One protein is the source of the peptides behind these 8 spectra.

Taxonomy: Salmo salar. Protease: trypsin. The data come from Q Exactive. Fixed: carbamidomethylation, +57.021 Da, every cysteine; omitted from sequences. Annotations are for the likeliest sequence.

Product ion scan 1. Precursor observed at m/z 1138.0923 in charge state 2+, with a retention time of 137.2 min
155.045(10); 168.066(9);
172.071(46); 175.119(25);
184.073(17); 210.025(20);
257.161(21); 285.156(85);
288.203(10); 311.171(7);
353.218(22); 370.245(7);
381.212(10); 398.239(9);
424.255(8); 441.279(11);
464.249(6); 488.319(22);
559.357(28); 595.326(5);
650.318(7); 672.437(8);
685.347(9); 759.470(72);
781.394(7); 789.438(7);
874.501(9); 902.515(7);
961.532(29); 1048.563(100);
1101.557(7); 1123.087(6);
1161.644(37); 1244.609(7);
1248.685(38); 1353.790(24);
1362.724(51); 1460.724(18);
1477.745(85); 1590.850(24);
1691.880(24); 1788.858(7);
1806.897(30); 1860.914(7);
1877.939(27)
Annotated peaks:
175.119  y1 +R
288.203  y2 +I
488.319  y4 +SL
559.357  y5 +A
672.437  y6 +L
759.470  y7 +S
874.501  y8 +D
961.532  y9 +S
1048.563  y10 +S
1161.644  y11 +I
1248.685  y12 +S
1362.724  y13 +N
1477.745  y14 +D
1590.850  y15 +I
1691.880  y16 +T
1806.897  y17 +D
1877.939  y18 +A
172.071  b2 +GN
285.156  b3 +L
398.239  b4 +L
685.347  b7 +ADT
1460.724  y14-NH3
1860.914  y18-NH3
155.045  b2-NH3
381.212  b4-NH3
257.161  a3
370.245  a4
Call: GNLLADTIDNSISSDSLASLIR
Probability: 0.99

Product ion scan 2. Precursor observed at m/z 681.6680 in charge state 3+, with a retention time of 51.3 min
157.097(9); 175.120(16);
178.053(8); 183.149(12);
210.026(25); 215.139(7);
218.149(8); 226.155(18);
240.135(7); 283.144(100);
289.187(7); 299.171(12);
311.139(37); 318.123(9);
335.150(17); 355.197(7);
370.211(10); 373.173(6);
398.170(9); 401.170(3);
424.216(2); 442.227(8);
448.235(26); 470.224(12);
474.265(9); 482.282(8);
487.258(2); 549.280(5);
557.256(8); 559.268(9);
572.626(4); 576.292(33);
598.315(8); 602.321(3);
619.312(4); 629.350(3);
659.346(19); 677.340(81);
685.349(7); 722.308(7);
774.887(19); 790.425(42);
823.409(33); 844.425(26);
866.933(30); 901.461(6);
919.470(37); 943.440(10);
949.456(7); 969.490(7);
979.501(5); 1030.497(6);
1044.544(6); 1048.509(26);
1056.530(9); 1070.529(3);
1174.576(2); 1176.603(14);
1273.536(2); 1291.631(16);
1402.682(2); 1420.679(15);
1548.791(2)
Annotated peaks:
175.120  y1 +R
335.150  y2 +C
448.235  y3 +I
576.292  y4 +Q
677.340  y5 +T
790.425  y6 +L
919.470  y7 +E
1048.509  y8 +E
1176.603  y9 +K
1291.631  y10 +D
1420.679  y11 +E
774.887  y12++ +K
823.409  y13++ +P
549.280  y13+++
866.933  y14++ +S
311.139  b2 +FY
398.170  b3 +S
318.123  y2-NH3
559.268  y4-NH3
901.461  y7-H2O
1030.497  y8-H2O
283.144  a2
215.139  internal LT
226.155  internal PK
355.197  internal PKE
373.173  internal KED
442.227  internal SPKE
470.224  internal PKED
Call: FYSPKEDKEELTQICR
Probability: 0.99
Apparently also in the isolation window: VQAAVGPM(+15.99)TESLGQGQGQAAK, charge 3, m/z 682.01; its peaks: y2 218.149, y3 289.187, b3 299.171, b4 370.211, y5 474.265, y6 602.321, y7 659.346, y9 844.425, y11 1044.544

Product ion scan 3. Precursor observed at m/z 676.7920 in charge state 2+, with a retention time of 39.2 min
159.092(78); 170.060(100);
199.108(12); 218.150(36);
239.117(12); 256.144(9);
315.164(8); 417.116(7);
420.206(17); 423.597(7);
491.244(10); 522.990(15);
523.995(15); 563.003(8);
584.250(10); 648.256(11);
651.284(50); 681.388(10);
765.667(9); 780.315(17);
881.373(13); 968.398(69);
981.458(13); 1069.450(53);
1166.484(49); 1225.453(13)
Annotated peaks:
218.150  y2 +AK
420.206  y4 +SD
491.244  y5 +A
651.284  y6 +C
780.315  y7 +E
881.373  y8 +T
968.398  y9 +S
1069.450  y10 +T
1166.484  y11 +P
315.164  y3-H2O
256.144  a2
199.108  internal PT
159.092  immonium W
Call: WPTSTECASDAK
Probability: 0.99

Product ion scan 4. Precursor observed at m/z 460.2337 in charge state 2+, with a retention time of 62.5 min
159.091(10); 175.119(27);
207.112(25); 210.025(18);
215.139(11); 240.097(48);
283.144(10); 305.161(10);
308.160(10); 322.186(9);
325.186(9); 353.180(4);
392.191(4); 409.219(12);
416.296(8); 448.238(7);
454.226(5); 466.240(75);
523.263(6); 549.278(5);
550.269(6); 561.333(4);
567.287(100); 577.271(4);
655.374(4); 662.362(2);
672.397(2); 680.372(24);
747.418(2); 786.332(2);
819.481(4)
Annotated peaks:
175.119  y1 +R
322.186  y2 +F
409.219  y3 +S
466.240  y4 +G
567.287  y5 +T
680.372  y6 +I
240.097  b2 +(-17.03)-QQ
353.180  b3 +I
454.226  b4 +T
305.161  y2-NH3
392.191  y3-NH3
549.278  y5-H2O
662.362  y6-H2O
325.186  a3
215.139  internal IT
Call: (-17.03)-QQITGSFR
Probability: 0.99

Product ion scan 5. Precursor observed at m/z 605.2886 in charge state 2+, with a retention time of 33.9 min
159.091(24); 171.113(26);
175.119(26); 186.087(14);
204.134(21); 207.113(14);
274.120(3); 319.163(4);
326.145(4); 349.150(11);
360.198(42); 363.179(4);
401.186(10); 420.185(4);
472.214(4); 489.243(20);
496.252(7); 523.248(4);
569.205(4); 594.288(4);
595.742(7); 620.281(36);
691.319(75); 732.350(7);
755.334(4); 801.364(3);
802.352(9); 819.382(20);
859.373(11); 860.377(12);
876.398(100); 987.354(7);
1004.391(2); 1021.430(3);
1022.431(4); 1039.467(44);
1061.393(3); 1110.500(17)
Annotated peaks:
175.119  y1 +R
360.198  y3 +GQ
489.243  y4 +E
620.281  y5 +M
691.319  y6 +A
819.382  y7 +Q
876.398  y8 +G
1039.467  y9 +Y
1110.500  y10 +A
171.113  b2 +VA
472.214  y4-NH3
801.364  y7-H2O
802.352  y7-NH3
401.186  y7-H2O++
859.373  y8-NH3
1022.431  y9-NH3
186.087  internal GQ
349.150  internal YGQ
420.185  internal AYGQ
860.377  y8-NH3 M+1
Call: VAYGQAMEGQR
Probability: 0.99

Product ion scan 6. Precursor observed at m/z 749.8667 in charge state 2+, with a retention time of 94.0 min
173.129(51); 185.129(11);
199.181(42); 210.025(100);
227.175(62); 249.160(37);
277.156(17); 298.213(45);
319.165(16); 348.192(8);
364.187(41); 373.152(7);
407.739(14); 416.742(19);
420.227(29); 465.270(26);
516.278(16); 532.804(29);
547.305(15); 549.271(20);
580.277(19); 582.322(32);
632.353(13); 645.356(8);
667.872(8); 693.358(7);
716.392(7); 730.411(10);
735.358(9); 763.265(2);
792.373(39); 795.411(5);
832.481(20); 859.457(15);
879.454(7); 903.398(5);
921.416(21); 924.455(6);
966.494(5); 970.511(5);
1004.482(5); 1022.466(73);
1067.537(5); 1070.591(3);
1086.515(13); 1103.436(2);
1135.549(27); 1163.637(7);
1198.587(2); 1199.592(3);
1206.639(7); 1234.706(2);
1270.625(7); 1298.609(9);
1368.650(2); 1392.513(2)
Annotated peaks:
420.227  y3 +CIK
549.271  y4 +E
735.358  y5 +W
792.373  y6 +G
921.416  y7 +E
1022.466  y8 +T
1135.549  y9 +I
1298.609  y10 +Y
364.187  b3 +SLY
903.398  y7-H2O
173.129  a2
373.152  internal EGW
Call: SLYITEGWECIK
Probability: 0.99
Apparently also in the isolation window: LLALYETISQAM(+15.99)K, charge 2, m/z 748.91; its peaks: b2 227.175, b3 298.213, y5 580.277, y6 693.358, y9 1086.515

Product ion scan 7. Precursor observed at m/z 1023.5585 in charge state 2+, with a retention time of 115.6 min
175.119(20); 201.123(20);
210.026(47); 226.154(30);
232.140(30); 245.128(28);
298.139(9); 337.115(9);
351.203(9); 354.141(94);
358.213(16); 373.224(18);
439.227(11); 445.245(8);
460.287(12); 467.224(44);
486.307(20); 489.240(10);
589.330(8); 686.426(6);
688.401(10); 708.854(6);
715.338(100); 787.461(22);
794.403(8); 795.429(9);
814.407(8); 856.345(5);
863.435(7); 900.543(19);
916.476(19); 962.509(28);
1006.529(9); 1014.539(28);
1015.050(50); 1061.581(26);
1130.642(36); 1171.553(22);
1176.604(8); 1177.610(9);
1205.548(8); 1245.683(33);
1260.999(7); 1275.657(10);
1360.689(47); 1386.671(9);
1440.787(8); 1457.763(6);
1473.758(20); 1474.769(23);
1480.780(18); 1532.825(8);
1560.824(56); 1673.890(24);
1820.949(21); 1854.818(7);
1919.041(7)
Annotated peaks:
175.119  y1 +R
460.287  y4 +ITA
589.330  y5 +E
688.401  y6 +V
787.461  y7 +V
900.543  y8 +L
1130.642  y10 +TE
1245.683  y11 +D
1360.689  y12 +D
1473.758  y13 +L
1560.824  y14 +S
1673.890  y15 +L
1820.949  y16 +F
226.154  b2 +KP
373.224  b3 +F
486.307  b4 +L
686.426  b6 +SL
916.476  b8 +DD
1457.763  b13
1440.787  b13-NH3
1014.539  parent-H2O++
1015.050  parent-NH3++
201.123  internal LS
245.128  internal PF
358.213  internal PFL
445.245  internal PFLS
1474.769  y13 M+1
Call: KPFLSLDDTELVVEITAR
Probability: 0.95

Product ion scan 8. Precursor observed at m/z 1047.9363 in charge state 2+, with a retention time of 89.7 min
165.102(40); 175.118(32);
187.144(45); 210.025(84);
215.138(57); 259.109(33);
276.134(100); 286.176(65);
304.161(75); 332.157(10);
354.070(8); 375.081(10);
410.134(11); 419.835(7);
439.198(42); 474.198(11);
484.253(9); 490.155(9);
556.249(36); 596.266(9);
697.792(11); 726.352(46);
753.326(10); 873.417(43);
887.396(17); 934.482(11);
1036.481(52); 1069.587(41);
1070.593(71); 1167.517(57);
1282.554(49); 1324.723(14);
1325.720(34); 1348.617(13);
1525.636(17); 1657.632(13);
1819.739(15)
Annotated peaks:
175.118  y1 +R
304.161  y2 +E
556.249  y4 +HD
726.352  y6 +GL
873.417  y7 +F
1036.481  y8 +Y
1167.517  y9 +M
1282.554  y10 +D
1525.636  y12 +DQ
1819.739  y14 +YM
276.134  b2 +FQ
439.198  b3 +Y
259.109  b2-NH3
Call: FQYMDQDMYFGLHDER
Probability: 0.99

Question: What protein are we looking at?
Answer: Venom factor isoform X1 (LOC106592053, A0ABM3DZ83).